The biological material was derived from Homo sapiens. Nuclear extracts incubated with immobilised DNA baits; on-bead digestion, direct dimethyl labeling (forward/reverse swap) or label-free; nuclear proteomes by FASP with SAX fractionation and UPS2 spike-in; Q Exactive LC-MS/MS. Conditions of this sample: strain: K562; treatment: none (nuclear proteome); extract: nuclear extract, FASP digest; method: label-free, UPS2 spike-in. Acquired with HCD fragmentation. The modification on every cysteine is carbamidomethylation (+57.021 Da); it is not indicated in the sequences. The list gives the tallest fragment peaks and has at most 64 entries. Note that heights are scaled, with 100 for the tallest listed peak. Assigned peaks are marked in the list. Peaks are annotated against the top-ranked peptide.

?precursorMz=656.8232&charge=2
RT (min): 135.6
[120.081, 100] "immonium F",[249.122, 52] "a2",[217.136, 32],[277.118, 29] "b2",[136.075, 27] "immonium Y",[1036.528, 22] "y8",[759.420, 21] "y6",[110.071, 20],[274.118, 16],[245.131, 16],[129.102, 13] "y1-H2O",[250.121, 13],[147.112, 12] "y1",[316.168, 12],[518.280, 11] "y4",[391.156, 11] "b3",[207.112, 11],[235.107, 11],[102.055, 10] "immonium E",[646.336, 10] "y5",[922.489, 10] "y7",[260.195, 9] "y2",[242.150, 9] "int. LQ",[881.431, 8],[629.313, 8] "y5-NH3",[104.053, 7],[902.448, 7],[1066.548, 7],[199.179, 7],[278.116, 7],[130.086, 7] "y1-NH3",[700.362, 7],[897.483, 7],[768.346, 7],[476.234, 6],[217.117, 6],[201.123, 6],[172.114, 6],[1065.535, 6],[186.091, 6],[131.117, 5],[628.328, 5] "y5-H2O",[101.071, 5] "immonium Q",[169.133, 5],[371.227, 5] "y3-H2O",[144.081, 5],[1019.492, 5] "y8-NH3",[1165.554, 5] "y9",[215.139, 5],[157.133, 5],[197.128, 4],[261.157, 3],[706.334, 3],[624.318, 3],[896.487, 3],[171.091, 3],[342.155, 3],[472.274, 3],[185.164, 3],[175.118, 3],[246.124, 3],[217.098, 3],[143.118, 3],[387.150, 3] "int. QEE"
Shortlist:
1. FENYLQEELK, secure
Calculated mass: 1311.6347 Da; Mass error: -2.2 ppm; Backbone bonds with an ion: 8 of 9; Taxon: Homo sapiens; Stretches of unproven order: none